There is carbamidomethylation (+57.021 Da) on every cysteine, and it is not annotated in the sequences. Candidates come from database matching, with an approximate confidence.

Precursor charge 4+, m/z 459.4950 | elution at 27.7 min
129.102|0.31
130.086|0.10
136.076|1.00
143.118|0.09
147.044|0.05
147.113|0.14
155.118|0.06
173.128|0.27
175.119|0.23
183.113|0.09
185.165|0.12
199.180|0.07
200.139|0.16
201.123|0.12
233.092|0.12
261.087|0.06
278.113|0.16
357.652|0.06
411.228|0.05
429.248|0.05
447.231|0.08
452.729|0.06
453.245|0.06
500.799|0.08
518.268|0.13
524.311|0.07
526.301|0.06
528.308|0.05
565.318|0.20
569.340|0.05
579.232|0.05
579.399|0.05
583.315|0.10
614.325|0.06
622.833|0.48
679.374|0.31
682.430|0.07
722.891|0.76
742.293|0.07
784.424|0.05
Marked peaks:
imm Y 136.076
IS-28 internal 173.128
y1 175.119
IS-18 internal 183.113
y3-17(2+) 200.139
IS internal 201.123
b2-17 261.087
b2 278.113
y8(2+) 500.799
y9(2+) 565.318
y10-17(2+) 614.325
y10(2+) 622.833
y11(2+) 679.374
y12(2+) 722.891
ID: YNISLDEERDLALKR
Confidence: confident
Mods: none
Molecular formula: C79H131N23O27
Error: -4.1 ppm
Share of listed intensity explained: 65%
Bonds covered: 7 of 14
Order not fixed by the main ion series: Y1-N2, E8-K14

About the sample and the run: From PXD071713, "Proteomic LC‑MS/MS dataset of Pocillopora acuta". Species sampled: Pocillopora acuta. Recorded for this sample: material: whole larvae (pool of 10); time: stage 4 settler. Proteins were cut into peptides with trypsin. Run on Q Exactive HF, fragmented with HCD.